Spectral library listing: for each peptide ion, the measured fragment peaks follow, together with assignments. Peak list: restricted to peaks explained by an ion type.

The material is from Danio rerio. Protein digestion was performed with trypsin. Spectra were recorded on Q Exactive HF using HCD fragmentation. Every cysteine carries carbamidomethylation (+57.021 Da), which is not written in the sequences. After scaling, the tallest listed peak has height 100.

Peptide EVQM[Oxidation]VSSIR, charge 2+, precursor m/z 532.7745
175.120 32 y1
201.123 72 a2
229.118 35 b2
339.164 33 b3-H2O
409.711 35 y7-H2O^2
462.269 100 y4
486.203 36 b4-H2O
561.336 44 y5
644.374 20 y6-CH4SO
690.311 18 b6
708.370 38 y6
836.425 35 y7
Reliability: 99%

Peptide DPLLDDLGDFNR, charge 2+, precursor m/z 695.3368
175.119 24 y1
185.092 27 a2
211.144 19 internal-PL
213.088 37 b2
326.170 73 b3
436.229 21 y3
608.280 26 y5
669.315 19 b6
721.363 20 y6
836.400 21 y7
951.418 100 y8
1064.500 51 y9
1177.592 15 y10
Reliability: 99%